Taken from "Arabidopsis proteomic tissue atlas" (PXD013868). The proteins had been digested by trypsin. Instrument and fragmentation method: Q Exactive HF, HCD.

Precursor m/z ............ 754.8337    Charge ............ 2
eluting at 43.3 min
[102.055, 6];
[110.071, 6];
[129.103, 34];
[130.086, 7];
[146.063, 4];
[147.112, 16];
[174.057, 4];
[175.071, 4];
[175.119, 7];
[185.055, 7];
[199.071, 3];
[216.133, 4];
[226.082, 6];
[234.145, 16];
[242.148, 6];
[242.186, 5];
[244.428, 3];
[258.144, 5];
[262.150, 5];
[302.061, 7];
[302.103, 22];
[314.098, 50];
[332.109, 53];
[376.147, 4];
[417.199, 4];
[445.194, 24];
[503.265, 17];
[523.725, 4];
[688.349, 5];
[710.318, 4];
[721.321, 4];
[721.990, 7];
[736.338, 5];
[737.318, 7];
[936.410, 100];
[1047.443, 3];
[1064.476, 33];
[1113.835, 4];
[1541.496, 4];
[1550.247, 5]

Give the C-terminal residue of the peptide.
R, arginine.

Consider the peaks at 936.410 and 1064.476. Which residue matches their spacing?
Spacing 128.066 -> glutamine (Q), residue mass 128.059.

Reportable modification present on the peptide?
No, none to report.

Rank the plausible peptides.
  DSEIQPESTMESR (99%)

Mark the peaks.
102.055  imm E
175.071  a2
175.119  y1
185.055  b2-H2O
242.148  internal IQ
262.150  y2
314.098  b3-H2O
332.109  b3
417.199  a4
445.194  b4
710.318  y6
936.410  y8
1047.443  y9-NH3
1064.476  y9